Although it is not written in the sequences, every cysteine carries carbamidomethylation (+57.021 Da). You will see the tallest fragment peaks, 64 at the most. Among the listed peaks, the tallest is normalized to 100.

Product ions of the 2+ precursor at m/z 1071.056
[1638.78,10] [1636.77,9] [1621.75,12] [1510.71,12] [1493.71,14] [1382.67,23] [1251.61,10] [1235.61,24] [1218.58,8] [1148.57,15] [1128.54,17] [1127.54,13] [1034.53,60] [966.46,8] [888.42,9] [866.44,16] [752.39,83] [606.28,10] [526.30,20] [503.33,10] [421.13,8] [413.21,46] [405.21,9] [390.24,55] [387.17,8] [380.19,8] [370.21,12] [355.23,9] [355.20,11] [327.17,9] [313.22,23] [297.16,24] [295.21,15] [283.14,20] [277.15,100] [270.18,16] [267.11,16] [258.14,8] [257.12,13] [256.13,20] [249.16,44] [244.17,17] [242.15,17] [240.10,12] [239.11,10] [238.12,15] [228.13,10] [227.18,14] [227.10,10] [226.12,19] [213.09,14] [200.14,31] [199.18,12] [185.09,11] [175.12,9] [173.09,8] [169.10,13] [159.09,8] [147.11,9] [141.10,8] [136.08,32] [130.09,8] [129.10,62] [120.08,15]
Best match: YLLLQQFSNPANPEIHEK [almost certain]
Modified residues: none; Formula: C98H149N25O29; Intensity explained: 68%; Backbone bonds with an ion: 12 of 17; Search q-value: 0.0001; Order not fixed by the main ion series: Y1-L2, P10-A11, P13-E14, H16-E17
Matched peaks:
147.11	y1+
413.21	y3+
526.30	y4+
752.39	y6+
866.44	y7+
1034.53	y9+
1148.57	y10+
1235.61	y11+
1382.67	y12+
1638.78	y14+
277.15	b2+
390.24	b3+
503.33	b4+
129.10	y1-H2O+
130.09	y1-NH3+
258.14	y2-H2O+
1218.58	y11-NH3+
1493.71	y13-NH3+
1621.75	y14-NH3+
249.16	a2+
141.10	int PA-CO
169.10	int PA
199.18	int LL-CO
227.10	int PE
227.18	int LL
239.11	int HE-CO
242.15	int LQ
257.12	int QQ
267.11	int HE
283.14	int NPA
355.23	int LLQ
370.21	int LQQ
380.19	int EIH
120.08	imm. F
136.08	imm. Y

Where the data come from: The digestion used trypsin. The instrument in this experiment was Q Exactive; ions were fragmented by HCD.